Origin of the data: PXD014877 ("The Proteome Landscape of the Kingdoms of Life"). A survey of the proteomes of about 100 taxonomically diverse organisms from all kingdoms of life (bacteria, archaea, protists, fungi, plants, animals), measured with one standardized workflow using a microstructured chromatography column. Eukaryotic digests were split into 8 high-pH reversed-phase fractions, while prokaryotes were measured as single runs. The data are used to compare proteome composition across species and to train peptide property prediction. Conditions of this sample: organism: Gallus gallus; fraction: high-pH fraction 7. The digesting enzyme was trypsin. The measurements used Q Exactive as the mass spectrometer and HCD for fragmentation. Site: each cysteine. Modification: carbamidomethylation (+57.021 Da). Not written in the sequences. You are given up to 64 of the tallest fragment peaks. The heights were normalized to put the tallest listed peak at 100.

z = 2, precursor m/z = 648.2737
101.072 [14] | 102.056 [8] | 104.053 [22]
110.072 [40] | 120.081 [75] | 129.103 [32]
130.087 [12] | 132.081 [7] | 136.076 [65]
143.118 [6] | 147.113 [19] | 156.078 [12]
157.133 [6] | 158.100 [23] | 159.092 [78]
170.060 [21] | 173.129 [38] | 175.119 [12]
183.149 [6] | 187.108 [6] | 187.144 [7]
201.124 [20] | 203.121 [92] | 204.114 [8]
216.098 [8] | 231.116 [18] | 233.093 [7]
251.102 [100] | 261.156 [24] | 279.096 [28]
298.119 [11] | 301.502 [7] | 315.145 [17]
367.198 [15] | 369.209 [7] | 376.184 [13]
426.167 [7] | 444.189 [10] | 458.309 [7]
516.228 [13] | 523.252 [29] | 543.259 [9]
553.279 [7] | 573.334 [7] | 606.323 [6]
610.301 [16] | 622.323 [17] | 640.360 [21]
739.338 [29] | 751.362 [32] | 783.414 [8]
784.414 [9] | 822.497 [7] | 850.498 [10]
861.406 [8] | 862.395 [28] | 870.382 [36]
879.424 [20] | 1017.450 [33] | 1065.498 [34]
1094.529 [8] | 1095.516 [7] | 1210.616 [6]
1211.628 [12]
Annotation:
  147.113 y1 +K
  367.198 y3 +GY
  553.279 y4 +W
  610.301 y5 +G
  739.338 y6 +E
  870.382 y7 +M
  1017.450 y8 +F
  279.096 b2 +DY
  426.167 b3 +F
  129.103 y1-H2O
  130.087 y1-NH3
  251.102 a2
  102.056 immonium E
  104.053 immonium M
  120.081 immonium F
  136.076 immonium Y
  159.092 immonium W
Proposed sequence: DYFMEGWGYK
Confidence in the match: near certain, 99%
Other possibilities: none
Modifications: none
Molecular formula: C62H78N12O17S
Calculated monoisotopic mass: 1294.5329 Da
Mass error: -0.0 ppm
Intensity explained: 44%
Bonds covered: 7 of 9
Precursor neutral mass: 1294.533 Da
Residues the ladder does not order: D1-Y2, G8-Y9